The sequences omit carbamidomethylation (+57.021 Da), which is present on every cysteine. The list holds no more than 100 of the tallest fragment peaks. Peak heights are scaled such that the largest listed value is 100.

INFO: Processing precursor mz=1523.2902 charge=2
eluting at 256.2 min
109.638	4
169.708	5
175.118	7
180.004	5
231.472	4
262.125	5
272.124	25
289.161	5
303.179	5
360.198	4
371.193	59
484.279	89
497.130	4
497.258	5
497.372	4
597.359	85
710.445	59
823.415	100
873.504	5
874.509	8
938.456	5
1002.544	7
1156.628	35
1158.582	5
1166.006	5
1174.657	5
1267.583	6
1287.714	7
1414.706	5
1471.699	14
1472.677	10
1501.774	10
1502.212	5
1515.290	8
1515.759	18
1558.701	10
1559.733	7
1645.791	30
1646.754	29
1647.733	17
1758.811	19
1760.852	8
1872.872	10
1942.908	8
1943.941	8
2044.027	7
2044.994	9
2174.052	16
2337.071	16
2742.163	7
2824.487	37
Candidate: [Carbamyl]-DLVILLYETALLSSGFSLEDPQTHANR (0.99)
Chemical formula: C135H213N35O45
Monoisotopic mass: 3044.5455 Da
Explained intensity: 64%
Bonds covered: 17 of 26
From protein: Heat shock protein HSP 90-alpha (HSP90AA1, P07900)
Protein positions: 661-687
Species: Homo sapiens
Precursor neutral mass: 3044.566 Da
Residues the ladder does not order: D1-L2, T9-L11, L12-S13, G15-F16, S17-E19, P21-T23
Annotated peaks: 175.118 [y1], 272.124 [b2], 289.161 [y2], 360.198 [y3], 371.193 [b3], 484.279 [b4], 497.258 [y4], 597.359 [b5], 710.445 [b6], 823.415 [y7], 873.504 [b7], 938.456 [y8], 1002.544 [b8], 1156.628 [b10-H2O], 1267.583 [y11], 1287.714 [b11], 1471.699 [y13], 1558.701 [y14], 1758.811 [y16], 2044.027 [y19]

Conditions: organism=Homo sapiens. Proteins were proteolysed with trypsin. Peptide fragmentation: HCD.